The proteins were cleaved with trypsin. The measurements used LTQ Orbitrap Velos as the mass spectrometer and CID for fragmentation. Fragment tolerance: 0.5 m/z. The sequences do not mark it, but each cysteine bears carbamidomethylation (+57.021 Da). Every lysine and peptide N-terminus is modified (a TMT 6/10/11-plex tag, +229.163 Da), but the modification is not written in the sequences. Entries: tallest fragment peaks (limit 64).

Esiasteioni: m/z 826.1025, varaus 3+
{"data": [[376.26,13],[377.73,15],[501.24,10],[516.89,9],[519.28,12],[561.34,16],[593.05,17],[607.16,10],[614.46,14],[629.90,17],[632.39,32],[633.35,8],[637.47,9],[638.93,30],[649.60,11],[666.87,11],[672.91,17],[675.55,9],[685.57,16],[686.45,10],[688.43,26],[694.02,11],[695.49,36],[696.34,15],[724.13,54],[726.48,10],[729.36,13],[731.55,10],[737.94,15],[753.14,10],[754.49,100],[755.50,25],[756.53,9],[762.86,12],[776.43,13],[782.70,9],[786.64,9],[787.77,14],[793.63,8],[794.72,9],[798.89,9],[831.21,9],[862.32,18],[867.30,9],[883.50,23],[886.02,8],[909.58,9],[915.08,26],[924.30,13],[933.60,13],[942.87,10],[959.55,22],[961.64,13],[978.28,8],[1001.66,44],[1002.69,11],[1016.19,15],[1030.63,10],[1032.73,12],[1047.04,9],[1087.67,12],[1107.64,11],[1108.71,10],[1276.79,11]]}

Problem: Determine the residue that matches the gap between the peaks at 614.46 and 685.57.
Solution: It works out to 71.11, which fits alanine (A) (residue mass 71.04).

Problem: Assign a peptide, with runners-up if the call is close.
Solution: ATVIAEFADEIGFEPPQGSLR
Confidence: 0.99

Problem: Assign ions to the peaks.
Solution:
* 377.73 = y_7^2
* 614.46 = b_4
* 629.90 = b_10-H2O^2
* 638.93 = b_10^2
* 685.57 = b_5
* 695.49 = b_11^2
* 724.13 = b_12^2
* 754.49 = y_7
* 755.50 = y_7 iso1
* 883.50 = y_8
* 933.60 = a_7
* 961.64 = b_7
* 1030.63 = y_9
* 1032.73 = b_8
* 1087.67 = y_10
* 1276.79 = b_10

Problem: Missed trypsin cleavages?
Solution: None.

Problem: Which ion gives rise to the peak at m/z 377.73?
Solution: m/z 377.73 represents y_7^2, namely the last 7 residues (PPQGSLR), charge 2+.